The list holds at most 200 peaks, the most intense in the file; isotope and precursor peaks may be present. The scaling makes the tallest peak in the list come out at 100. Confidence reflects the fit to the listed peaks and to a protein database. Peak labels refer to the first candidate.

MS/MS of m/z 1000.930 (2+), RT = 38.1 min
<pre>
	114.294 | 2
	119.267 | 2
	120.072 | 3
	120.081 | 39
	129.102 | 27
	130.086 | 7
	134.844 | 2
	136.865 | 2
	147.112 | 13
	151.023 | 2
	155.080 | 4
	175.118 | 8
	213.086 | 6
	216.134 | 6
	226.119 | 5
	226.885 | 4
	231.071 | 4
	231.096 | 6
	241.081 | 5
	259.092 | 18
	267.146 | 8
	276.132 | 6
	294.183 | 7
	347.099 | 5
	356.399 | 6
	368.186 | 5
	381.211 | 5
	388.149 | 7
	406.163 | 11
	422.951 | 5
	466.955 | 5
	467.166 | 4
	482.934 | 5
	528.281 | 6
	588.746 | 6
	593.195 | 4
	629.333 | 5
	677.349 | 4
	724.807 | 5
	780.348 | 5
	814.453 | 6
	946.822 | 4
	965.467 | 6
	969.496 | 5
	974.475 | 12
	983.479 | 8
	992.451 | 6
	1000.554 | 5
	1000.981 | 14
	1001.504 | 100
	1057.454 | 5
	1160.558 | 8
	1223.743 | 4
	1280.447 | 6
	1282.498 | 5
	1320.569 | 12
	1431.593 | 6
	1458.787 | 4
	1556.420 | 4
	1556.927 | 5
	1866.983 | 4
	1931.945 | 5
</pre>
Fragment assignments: imm. F 120.081, y_1-H2O 129.102, b_2 259.092, y_1 147.112, y_8 974.475, y_11 1320.569, b_3 406.163, y_10 1160.558, y_1-NH3 130.086, y_2 294.183, b_3-H2O 388.149, a_2 231.096, y_4 528.281, y_7 814.453, internal FQ 276.132, y_12-NH3 1431.593, y_3 381.211, internal C[Carbamidomethyl]GE 347.099, y_5 629.333, y_12^2 724.807, b_2-H2O 241.081
Call: EEFFQC[Carbamidomethyl]GEC[Carbamidomethyl]GKTFSFK (confidence 0.99)
Modifications: carbamidomethylation on C6 and carbamidomethylation on C9
Formula: C89H125N21O28S2
Monoisotopic mass: 1999.8444 Da
Intensity explained: 42%
Backbone bonds with an ion: 12 of 15
Residues the ladder does not order: G7-E8, G10-K11

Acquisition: Experimental condition: run type: standard. MS/MS fragmentation: HCD. Material: synthetic peptides.